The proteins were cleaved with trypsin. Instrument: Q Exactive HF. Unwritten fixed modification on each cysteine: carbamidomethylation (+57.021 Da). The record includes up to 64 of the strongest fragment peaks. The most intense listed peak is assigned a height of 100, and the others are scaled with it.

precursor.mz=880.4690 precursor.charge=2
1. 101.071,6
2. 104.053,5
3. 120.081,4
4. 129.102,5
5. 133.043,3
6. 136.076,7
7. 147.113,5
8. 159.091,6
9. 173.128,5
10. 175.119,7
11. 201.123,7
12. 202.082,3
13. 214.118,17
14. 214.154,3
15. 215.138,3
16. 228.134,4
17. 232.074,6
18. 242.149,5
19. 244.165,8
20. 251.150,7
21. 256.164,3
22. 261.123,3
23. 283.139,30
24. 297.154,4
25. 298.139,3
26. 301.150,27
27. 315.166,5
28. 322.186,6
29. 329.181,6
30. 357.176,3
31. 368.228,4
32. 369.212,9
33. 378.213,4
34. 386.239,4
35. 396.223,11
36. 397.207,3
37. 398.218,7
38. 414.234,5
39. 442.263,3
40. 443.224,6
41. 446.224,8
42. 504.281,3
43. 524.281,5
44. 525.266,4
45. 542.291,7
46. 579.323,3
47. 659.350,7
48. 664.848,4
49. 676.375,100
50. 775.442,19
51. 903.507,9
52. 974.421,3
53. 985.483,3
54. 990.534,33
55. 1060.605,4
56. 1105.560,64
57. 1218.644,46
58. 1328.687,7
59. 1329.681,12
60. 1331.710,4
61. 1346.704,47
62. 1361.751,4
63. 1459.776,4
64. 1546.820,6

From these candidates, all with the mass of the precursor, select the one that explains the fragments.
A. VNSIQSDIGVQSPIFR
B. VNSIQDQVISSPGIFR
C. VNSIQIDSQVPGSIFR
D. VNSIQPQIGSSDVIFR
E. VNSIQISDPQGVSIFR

Chosen: C (VNSIQIDSQVPGSIFR). How many b and y ions match? 11 for A, 11 for B, 17 for C, 10 for D and 12 for E.

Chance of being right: 99%
Ion assignments: 175.12 y1 | 322.19 y2 | 579.32 y5 | 676.38 y6 | 775.44 y7 | 903.51 y8 | 990.53 y9 | 1105.56 y10 | 1218.64 y11 | 1346.70 y12 | 1459.78 y13 | 1546.82 y14 | 214.12 b2 | 301.15 b3 | 414.23 b4 | 542.29 b5 | 985.48 b9 | 659.35 y6-NH3 | 1328.69 y12-H2O | 1329.68 y12-NH3 | 664.85 y12-H2O 2+ | 283.14 b3-H2O | 396.22 b4-H2O | 397.21 b4-NH3 | 524.28 b5-H2O | 525.27 b5-NH3 | 386.24 a4 | 173.13 SI-CO internal | 201.12 SI internal | 202.08 NS internal | 214.15 IQ-CO internal | 228.13 QV internal | 242.15 IQ internal | 297.15 NSI-H2O internal | 315.17 NSI internal | 329.18 SIQ internal | 357.18 QID internal | 442.26 SIQI internal | 443.22 NSIQ internal | 101.07 immonium Q | 120.08 immonium F